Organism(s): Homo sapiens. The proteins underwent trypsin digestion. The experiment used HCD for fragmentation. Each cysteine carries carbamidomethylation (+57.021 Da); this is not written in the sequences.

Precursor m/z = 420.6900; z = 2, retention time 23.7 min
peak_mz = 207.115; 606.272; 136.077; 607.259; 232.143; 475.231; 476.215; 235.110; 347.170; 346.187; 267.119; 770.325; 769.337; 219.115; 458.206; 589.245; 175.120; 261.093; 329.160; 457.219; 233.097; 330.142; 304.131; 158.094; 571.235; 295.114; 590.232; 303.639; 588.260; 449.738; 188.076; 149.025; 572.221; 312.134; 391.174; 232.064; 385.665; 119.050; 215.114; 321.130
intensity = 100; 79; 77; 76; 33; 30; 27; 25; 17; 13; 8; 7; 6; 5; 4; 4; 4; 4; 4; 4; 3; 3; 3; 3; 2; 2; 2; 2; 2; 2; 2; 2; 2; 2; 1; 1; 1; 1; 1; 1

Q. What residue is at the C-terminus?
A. Residue: arginine (R).

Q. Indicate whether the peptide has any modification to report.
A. No reportable modification.

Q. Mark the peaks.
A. y1 +R (175.120) | y2 +G (232.143) | y3 +N (346.187) | y4 +E (475.231) | y5 +M (606.272) | y5++ (303.639) | y6 +Y (769.337) | b2 +AY (235.110) | y1-NH3 (158.094) | y2-NH3 (215.114) | y3-NH3 (329.160) | y4-H2O (457.219) | y4-NH3 (458.206) | y5-H2O (588.260) | y5-NH3 (589.245) | a2 (207.115) | internal ME-CO (233.097) | internal ME (261.093) | internal YM-CO (267.119) | internal YM (295.114) | immonium Y (136.077)

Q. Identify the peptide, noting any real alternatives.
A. AYMENGR (99%)

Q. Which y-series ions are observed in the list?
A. y1, y2, y3, y4, y5 and y6.